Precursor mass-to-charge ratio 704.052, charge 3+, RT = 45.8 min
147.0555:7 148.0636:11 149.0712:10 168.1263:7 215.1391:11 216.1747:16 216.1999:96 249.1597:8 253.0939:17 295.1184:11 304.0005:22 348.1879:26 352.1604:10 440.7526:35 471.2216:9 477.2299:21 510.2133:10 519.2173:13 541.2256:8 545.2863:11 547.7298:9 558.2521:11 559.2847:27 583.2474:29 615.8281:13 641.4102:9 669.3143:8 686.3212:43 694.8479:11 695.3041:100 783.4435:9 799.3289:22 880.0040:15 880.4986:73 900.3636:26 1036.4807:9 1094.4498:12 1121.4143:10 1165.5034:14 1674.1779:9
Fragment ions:
ion	m/z
y7	783.4435
y8	880.4986
y8^2+	440.7526
y15^2+	880.0040
b2	253.0939
b3	352.1604
b9^2+	559.2847
b10^2+	615.8281
Possible identities: {"DHVHLQLHHLPPQQLAAR": 0.90}
Modifications: none | Matched intensity: 24% | Protein match: Succinate dehydrogenase [ubiquinone] flavoprotein subunit, mitochondrial (sdha, Q7ZVF3) | Residues: 359-376 | Measured neutral mass: 2109.134 Da | Order taken from the database: D1-H2, H4-H9, P12-R18

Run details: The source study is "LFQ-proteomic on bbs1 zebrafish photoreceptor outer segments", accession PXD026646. Species of origin: Danio rerio. Outer segments isolated from dissected retinae, sucrose gradient enrichment, iST kit digestion (trypsin), iRT spike-in; nanoLC C18 (M-Class) on Q Exactive HF-X, DDA top20 HCD, label-free quantification. Experimental condition: material: photoreceptor outer segments (retina); genotype: bbs1 knockout; time: adult, 5 months; extract: sucrose gradient enriched outer segments. Cleaved with trypsin. Ions fragmented via HCD.